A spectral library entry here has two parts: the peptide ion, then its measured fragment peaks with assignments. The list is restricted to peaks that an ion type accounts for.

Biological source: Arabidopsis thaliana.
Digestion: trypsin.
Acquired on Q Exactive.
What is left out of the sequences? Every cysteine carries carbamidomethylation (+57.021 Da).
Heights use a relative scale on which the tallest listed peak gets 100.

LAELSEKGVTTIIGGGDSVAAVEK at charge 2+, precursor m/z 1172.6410
    446.264;11 <y4>
    517.296;16 <y5>
    625.317;5 <b6-H2O>
    643.330;4 <b6>
    703.405;6 <y7>
    771.431;6 <b7>
    828.443;14 <b8>
    851.465;12 <y18++>
    855.951;4 <b18-H2O++>
    899.517;4 <a9>
    927.519;32 <b9>
    932.478;7 <y10>
    959.513;6 <y20++>
    989.495;44 <y11>
    1016.049;12 <y21++>
    1028.559;11 <b10>
    1102.583;44 <y12>
    1129.610;9 <b11>
    1163.633;7 <p-H2O++>
    1215.664;19 <y13>
    1242.695;18 <b12>
    1316.708;9 <y14>
    1355.793;34 <b13>
    1417.764;64 <y15>
    1573.839;100 <y17>
    1701.927;30 <y18>
Probability: 0.99

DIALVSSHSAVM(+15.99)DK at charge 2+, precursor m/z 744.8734
    413.238;30 <b4>
    508.244;13 <y4>
    595.300;18 <y11++>
    598.818;14 <y12-CH4SO++>
    630.816;29 <y12++>
    666.321;17 <y6>
    712.874;35 <p-CH4SO++>
    803.376;17 <y7>
    913.435;24 <y9-CH4SO>
    977.436;100 <y9>
    1076.501;77 <y10>
    1189.578;20 <y11>
    1260.646;16 <y12>
Probability: 0.99

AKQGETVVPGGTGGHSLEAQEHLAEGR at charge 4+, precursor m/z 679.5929
    497.230;2 <b5-NH3>
    514.257;2 <b5>
    545.303;6 <y5>
    597.299;2 <b6-H2O>
    602.626;3 <y18+++>
    615.313;3 <b6>
    634.971;54 <y19+++>
    668.003;8 <y20+++>
    670.336;6 <y12++>
    682.375;6 <y6>
    714.380;9 <b7>
    738.864;7 <y13++>
    767.371;6 <y14++>
    795.884;5 <y15++>
    811.413;5 <y7>
    813.451;10 <b8>
    846.404;4 <y16++>
    874.921;5 <y17++>
    880.433;3 <b19-NH3++>
    894.423;3 <y18-H2O++>
    903.437;14 <y18++>
    939.463;3 <y8>
    942.951;14 <y19-H2O++>
    951.959;100 <y19++>
    1001.495;11 <y20++>
    1010.504;5 <y9>
    1139.556;6 <y10>
    1339.662;9 <y12>
Probability: 0.99